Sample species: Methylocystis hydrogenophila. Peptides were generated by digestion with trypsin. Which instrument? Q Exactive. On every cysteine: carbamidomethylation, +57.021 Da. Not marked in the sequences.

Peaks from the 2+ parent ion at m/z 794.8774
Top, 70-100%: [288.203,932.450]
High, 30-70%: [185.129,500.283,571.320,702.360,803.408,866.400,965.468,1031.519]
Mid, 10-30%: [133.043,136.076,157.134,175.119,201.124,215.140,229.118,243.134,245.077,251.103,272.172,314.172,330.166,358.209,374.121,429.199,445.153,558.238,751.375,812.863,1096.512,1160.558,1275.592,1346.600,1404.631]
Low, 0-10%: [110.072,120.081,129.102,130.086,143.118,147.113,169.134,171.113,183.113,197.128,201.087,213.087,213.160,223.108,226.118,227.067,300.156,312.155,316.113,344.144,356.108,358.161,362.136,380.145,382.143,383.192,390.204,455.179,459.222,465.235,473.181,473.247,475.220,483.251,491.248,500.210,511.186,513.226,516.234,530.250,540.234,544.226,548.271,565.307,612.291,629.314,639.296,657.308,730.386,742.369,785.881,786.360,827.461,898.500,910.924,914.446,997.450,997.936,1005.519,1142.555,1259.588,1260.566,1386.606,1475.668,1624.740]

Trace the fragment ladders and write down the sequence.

Given a precursor m/z of 794.8774 and a charge of 2+, the neutral mass equals 1587.740 Da.

Reading from the C-terminal end, the y series starts at water plus a proton (19.018):
y1 175.119: +156.101 = R
y2 288.203: +113.084 = L/I
y4 500.283: +212.080 = a gap, perhaps D + P
y5 571.320: +71.037 = A
y6 702.360: +131.040 = M
y7 803.408: +101.048 = T
y8 932.450: +129.042 = E
y9 1031.519: +99.069 = V
y10 1160.558: +129.039 = E
y11 1275.592: +115.034 = D
y12 1404.631: +129.039 = E
y13 1475.668: +71.037 = A
Last y -> MH+ (whole peptide): 113.08 = L/I

Stepping through the b ions from the N-terminus, beginning from a proton (1.007):
b2 185.129: +184.122 = a gap, perhaps A + L/I
b3 314.172: +129.043 = E
b4 429.199: +115.027 = D
b5 558.238: +129.039 = E
b6 657.308: +99.070 = V

What the steps support is LAEDEVETMA[gap 212.080]LR; they leave the rest open. L is written for L/I.

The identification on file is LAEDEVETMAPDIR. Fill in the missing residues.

PD accounts for the 212.080 gap (calc. 212.080).
Total: 1587.745 Da calculated, 1587.740 Da from the precursor.

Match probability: 99%
Assigned peaks:
175.119	y1
288.203	y2
500.283	y4
571.320	y5
702.360	y6
803.408	y7
932.450	y8
1031.519	y9
1160.558	y10
1275.592	y11
1404.631	y12
1475.668	y13
185.129	b2
314.172	b3
429.199	b4
558.238	b5
657.308	b6
914.446	y8-H2O
1142.555	y10-H2O
540.234	b5-H2O
639.296	b6-H2O
157.134	a2
530.250	a5
629.314	a6
785.881	p-H2O²⁺
201.087	internal-AE
201.124	internal-EV-CO
213.087	internal-PD
227.067	internal-ED-H2O
229.118	internal-EV
245.077	internal-ED
312.155	internal-VET-H2O
316.113	internal-AED
330.166	internal-VET
344.144	internal-DEV
356.108	internal-EDE-H2O
358.161	internal-EVE
362.136	internal-ETM
374.121	internal-EDE